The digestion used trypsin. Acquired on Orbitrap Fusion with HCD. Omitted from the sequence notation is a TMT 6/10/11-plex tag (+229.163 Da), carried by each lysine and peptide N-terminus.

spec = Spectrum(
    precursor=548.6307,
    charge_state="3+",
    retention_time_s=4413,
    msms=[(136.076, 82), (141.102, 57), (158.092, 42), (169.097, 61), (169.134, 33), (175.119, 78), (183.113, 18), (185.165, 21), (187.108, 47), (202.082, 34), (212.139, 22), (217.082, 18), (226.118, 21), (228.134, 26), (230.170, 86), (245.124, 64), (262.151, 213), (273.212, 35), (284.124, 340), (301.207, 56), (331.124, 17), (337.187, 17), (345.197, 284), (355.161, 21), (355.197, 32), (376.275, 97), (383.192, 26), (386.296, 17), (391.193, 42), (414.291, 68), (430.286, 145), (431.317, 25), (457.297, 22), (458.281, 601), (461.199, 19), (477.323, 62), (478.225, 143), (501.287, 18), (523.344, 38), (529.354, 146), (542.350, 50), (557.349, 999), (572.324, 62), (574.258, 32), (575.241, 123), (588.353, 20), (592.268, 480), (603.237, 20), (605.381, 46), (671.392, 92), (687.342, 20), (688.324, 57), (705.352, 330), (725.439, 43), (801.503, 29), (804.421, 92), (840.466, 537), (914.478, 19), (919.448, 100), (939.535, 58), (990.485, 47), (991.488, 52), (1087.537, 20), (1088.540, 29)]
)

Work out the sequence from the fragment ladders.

The neutral mass is 1642.870 Da for the 3+ precursor at m/z 548.6307.

y series, read from the C-terminus, beginning at water plus a proton (19.018):
y1 175.119: +156.101 = R
y2 262.151: +87.032 = S
y3 391.193: +129.042 = E
y4 478.225: +87.032 = S
y5 592.268: +114.043 = N
y6 705.352: +113.084 = L/I
y7 804.421: +99.069 = V
y8 919.448: +115.027 = D
y9 990.485: +71.037 = A
y10 1087.537: +97.052 = P
Whole peptide (MH+) minus the last y ion: 556.34 = a gap (residues unknown)

b series, N-terminal end first, starting from the mass of a proton (1.007):
b1 345.197: +344.190 = D with the terminal +229.16
b2 458.281: +113.084 = L/I
b3 557.349: +99.068 = V
b5 725.439: +168.090 = a gap, perhaps A + P
b6 840.466: +115.027 = D
b7 939.535: +99.069 = V

The matched peptide is DLVPADVLNSESR, calculated mass 1642.873 Da. The ladders do not distinguish L from I.

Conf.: 99%
Fragment assignments:
b3+: 557.349
b2+: 458.281
b6+: 840.466
y5+: 592.268
int. PAD: 284.124
y6+: 705.352
b1+: 345.197
y2+: 262.151
a3+: 529.354
a2+: 430.286
y4+: 478.225
y5-NH3+: 575.241
y8+: 919.448
y7+: 804.421
cleaved tag: 230.170
y1+: 175.119
y2-NH3+: 245.124
int. PA: 169.097
b7+: 939.535
y6-NH3+: 688.324
int. PA-CO: 141.102
y9+ isotope: 991.488
y9+: 990.485
b5+: 725.439
y3+: 391.193
y1-NH3+: 158.092
int. NS: 202.082
y5-H2O+: 574.258
int. VPAD: 383.192
int. LN: 228.134
y6-H2O+: 687.342
y10+: 1087.537
y4-NH3+: 461.199
int. SE: 217.082
int. NSE: 331.124